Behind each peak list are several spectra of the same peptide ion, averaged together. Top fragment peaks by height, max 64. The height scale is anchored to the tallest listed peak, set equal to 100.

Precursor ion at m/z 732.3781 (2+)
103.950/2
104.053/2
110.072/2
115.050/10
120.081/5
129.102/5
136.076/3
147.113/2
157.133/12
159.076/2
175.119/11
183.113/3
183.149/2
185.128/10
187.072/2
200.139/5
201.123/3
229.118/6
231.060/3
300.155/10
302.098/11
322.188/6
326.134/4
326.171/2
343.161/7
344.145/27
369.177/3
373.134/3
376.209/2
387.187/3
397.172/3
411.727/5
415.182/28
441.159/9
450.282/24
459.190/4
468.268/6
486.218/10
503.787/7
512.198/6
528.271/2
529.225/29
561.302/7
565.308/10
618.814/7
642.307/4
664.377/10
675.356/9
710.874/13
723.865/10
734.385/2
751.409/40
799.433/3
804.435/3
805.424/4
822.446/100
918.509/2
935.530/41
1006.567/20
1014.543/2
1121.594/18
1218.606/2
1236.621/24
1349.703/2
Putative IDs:
* [Carbamyl]-ALDDAIASVDKFR, probability 99%
Theoretical neutral mass: 1462.7416 Da; Explained intensity: 86%; Backbone bonds with an ion: 12 of 12; Organism: Escherichia coli
Peak annotations:
103.950/2 (unknown)
104.053/2 (unknown)
110.072/2 (unknown)
115.050/10 (b(1))
120.081/5 (imm F)
129.102/5 (unknown)
136.076/3 (unknown)
147.113/2 (unknown)
157.133/12 (AI-CO internal)
159.076/2 (AS internal)
175.119/11 (y(1))
183.113/3 (unknown)
183.149/2 (unknown)
185.128/10 (AI internal)
187.072/2 (DA internal)
200.139/5 (a(2))
201.123/3 (LD-CO internal)
229.118/6 (LD internal)
231.060/3 (DD internal)
300.155/10 (DAI internal)
302.098/11 (DDA internal)
322.188/6 (y(2))
326.134/4 (unknown)
326.171/2 (unknown)
343.161/7 (b(3))
344.145/27 (LDD internal)
369.177/3 (unknown)
373.134/3 (unknown)
376.209/2 (y(6)²⁺)
387.187/3 (unknown)
397.172/3 (unknown)
411.727/5 (y(7)²⁺)
415.182/28 (LDDA internal)
441.159/9 (unknown)
450.282/24 (y(3))
459.190/4 (unknown)
468.268/6 (y(8)²⁺)
486.218/10 (unknown)
503.787/7 (y(9)²⁺)
512.198/6 (unknown)
528.271/2 (unknown)
529.225/29 (b(5))
561.302/7 (y(10)²⁺)
565.308/10 (y(4))
618.814/7 (y(11)²⁺)
642.307/4 (b(6))
664.377/10 (y(5))
675.356/9 (y(12)²⁺)
710.874/13 (unknown)
723.865/10 (precursor-NH3²⁺)
734.385/2 (y(6)-NH3)
751.409/40 (y(6))
799.433/3 (unknown)
804.435/3 (y(7)-H2O)
805.424/4 (y(7)-NH3)
822.446/100 (y(7))
918.509/2 (y(8)-NH3)
935.530/41 (y(8))
1006.567/20 (y(9))
1014.543/2 (unknown)
1121.594/18 (y(10))
1218.606/2 (y(11)-H2O)
1236.621/24 (y(11))
1349.703/2 (y(12))

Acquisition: Sample organism: Escherichia coli. Which fragmentation method? HCD.